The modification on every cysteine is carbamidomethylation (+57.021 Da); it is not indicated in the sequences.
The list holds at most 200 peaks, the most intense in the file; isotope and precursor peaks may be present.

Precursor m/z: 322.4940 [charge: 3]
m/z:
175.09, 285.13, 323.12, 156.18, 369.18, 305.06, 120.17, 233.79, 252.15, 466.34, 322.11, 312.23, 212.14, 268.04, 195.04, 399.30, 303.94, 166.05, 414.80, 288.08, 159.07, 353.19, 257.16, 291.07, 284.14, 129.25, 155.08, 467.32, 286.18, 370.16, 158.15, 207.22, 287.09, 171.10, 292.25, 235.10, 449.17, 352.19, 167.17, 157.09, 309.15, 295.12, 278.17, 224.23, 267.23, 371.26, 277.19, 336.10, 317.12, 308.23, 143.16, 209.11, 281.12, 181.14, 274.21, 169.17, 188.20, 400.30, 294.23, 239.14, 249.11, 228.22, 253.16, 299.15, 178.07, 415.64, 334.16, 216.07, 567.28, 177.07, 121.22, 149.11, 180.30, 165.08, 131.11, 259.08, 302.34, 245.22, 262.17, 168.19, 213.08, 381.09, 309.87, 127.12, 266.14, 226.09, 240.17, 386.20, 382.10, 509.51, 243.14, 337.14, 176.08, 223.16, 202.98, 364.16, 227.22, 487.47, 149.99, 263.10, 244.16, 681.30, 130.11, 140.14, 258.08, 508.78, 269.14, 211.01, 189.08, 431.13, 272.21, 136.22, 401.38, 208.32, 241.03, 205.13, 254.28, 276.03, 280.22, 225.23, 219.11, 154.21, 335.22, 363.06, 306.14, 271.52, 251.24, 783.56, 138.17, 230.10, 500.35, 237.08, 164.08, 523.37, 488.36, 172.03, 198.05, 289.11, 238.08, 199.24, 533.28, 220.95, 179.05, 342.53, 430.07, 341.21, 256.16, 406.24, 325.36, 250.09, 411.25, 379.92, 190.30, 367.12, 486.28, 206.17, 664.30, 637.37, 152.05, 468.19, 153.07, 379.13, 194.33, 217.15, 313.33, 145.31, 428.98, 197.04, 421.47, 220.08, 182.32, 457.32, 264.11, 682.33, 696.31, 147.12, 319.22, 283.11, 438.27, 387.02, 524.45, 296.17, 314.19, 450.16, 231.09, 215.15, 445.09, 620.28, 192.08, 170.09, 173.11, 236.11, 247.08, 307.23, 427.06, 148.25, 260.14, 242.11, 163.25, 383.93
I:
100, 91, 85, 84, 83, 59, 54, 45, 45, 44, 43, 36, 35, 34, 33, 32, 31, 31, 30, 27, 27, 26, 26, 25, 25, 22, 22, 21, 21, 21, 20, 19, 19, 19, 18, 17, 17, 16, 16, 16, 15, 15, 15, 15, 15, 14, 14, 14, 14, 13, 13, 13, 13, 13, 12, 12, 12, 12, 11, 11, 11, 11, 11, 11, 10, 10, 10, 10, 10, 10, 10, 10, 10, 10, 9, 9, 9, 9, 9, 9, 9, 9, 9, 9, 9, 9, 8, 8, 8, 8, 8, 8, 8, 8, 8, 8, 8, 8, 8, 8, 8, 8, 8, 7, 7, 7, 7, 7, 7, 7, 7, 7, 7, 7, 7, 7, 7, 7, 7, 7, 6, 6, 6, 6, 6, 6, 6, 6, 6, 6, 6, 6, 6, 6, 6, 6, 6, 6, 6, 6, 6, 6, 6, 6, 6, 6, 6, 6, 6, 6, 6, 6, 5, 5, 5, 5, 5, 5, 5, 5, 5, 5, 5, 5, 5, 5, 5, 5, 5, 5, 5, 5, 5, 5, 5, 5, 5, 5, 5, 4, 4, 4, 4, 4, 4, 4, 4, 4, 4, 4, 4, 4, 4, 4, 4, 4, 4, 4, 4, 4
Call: FHNTPGHR
ID confidence: very strong, 99%
Close rivals: none
PTMs: none
Error: -2.7 ppm
Explained intensity: 28%
Cleavages seen: 6 of 7
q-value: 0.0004
Precursor neutral mass: 964.460 Da
Peptide ends: one end was not made by the enzyme
Fragment matches: 120.17 is immonium F, 156.18 is y4^3, 158.15 is y1-NH3, 175.09 is y1, 233.79 is y4^2, 257.16 is a2, 284.14 is y5^2, 285.13 is b2, 294.23 is y2-H2O, 299.15 is b5^2, 312.23 is y2, 352.19 is y3-NH3, 369.18 is y3, 370.16 is y3 M+1, 399.30 is b3, 400.30 is b3 M+1, 466.34 is y4, 567.28 is y5

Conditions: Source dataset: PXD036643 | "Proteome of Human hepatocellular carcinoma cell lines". Biological source: Homo sapiens. Conditions of this sample: run type: fraction series; strain: HCCLM3; material: cultured cells; health: hepatocellular carcinoma; medium: DMEM with 10% fetal bovine serum; extract: whole-cell lysate tryptic peptides, high-pH reversed-phase fractionated; fraction: 5. The proteins underwent trypsin digestion. Recorded with HCD fragmentation (instrument: Q Exactive HF). Fragment masses are of low resolution, good to about 0.5 m/z.